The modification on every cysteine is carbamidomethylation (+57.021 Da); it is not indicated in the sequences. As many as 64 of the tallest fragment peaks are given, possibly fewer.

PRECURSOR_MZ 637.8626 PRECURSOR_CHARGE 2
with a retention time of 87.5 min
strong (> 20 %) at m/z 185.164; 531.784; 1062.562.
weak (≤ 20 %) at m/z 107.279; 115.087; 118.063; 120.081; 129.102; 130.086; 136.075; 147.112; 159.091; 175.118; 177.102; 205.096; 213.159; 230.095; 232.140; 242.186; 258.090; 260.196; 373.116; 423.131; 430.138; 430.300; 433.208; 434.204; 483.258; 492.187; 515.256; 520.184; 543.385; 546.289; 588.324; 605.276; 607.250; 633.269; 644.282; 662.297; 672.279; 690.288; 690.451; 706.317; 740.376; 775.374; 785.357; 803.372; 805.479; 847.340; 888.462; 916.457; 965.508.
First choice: VIPCDFIGIIK
Estimated confidence: high
Next best: n/a
Monoisotopic mass: 1273.7104 Da
Backbone bonds with an ion: 9 of 10
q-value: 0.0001
Measured neutral mass: 1273.711 Da
Peak identities: 120.081 [imm. F] | 129.102 [y1-H2O] | 130.086 [y1-NH3] | 147.112 [y1] | 185.164 [a2] | 213.159 [b2] | 230.095 [int PC-CO] | 242.186 [y2-H2O] | 258.090 [int PC] | 260.196 [y2] | 373.116 [int PCD] | 423.131 [int CDF] | 430.300 [y4] | 433.208 [int DFIG] | 483.258 [y8++] | 520.184 [int PCDF] | 531.784 [y9++] | 543.385 [y5] | 588.324 [y10++] | 633.269 [int PCDFI] | 690.288 [int PCDFIG] | 690.451 [y6] | 805.479 [y7] | 965.508 [y8] | 1062.562 [y9]

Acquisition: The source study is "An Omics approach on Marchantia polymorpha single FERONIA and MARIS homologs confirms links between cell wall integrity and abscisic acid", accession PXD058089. The sample was sourced from Marchantia polymorpha. Sample conditions: run type: fraction series; material: thallus with rhizoids; pooled conditions: Tak-1, Tak-2, Mpfer-1, Mpmri-1; extract: strong cation exchange fractionation; fraction: SCX fraction 8. The peptides come from proteins digested with trypsin. Mass spectrometer Q Exactive Plus, fragmentation HCD.